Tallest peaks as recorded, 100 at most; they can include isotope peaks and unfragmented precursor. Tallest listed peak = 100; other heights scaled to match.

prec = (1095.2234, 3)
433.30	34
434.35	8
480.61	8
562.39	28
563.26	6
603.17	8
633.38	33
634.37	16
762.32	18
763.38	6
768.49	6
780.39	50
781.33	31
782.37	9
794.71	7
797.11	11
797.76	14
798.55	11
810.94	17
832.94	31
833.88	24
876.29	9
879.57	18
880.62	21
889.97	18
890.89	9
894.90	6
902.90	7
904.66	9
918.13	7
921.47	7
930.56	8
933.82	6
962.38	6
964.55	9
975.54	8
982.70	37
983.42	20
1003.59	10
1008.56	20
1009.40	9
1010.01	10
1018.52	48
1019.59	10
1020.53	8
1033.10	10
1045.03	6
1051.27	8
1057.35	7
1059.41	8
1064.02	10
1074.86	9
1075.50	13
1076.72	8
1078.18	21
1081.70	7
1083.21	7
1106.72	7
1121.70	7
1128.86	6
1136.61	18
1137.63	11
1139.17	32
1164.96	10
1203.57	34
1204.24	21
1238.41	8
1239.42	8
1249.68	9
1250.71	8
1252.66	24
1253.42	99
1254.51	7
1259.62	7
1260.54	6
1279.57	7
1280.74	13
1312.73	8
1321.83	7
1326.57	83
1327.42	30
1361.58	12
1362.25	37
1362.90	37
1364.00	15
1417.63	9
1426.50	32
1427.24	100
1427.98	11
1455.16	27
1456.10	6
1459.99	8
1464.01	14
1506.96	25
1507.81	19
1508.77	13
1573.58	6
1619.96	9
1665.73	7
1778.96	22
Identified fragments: 433.30 (y2), 434.35 (y2 isotope), 562.39 (y3), 563.26 (y3 isotope), 633.38 (y4), 634.37 (y4 isotope), 762.32 (b11^2+ or y5-H2O), 780.39 (y5), 781.33 (y5 isotope), 810.94 (y13^2+), 832.94 (b13^2+), 879.57 (y6), 880.62 (b14-H2O^2+), 918.13 (b15^2+), 930.56 (b6), 982.70 (b16^2+), 1008.56 (y7), 1009.40 (y7 isotope), 1074.86 (b18^2+), 1136.61 (y8), 1137.63 (y8 isotope), 1203.57 (b20^2+), 1249.68 (y9), 1250.71 (y9 isotope), 1252.66 (b21^2+), 1259.62 (y21^2+), 1279.57 (b9), 1326.57 (b22^2+), 1361.58 (b23^2+), 1426.50 (b24^2+), 1455.16 (b25^2+), 1619.96 (y13)
Match: (tmt)-HIDTAYAYDNEAAIGEALQEVFAEGK(tmt)
How sure: confident
Formula: C141[13C]8H225N33[15N]2O48; Theoretical neutral mass: 3282.6450 Da; Mass error: +1.0 ppm; Bonds covered: 15 of 25; From protein: Aldose reductase A (PAPYR_6371, A0ABQ8UFD7); Location: 437-462

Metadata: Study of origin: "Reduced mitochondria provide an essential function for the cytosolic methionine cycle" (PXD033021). Species sampled: Paratrimastix pyriformis. Recorded for this sample: material: cells; tmt channels: differential centrifugation subcellular fractions (LOPIT). Digested with trypsin. Instrument: Orbitrap Fusion (fragmentation by CID). Fragments were measured at unit resolution, so match them within 0.5 m/z.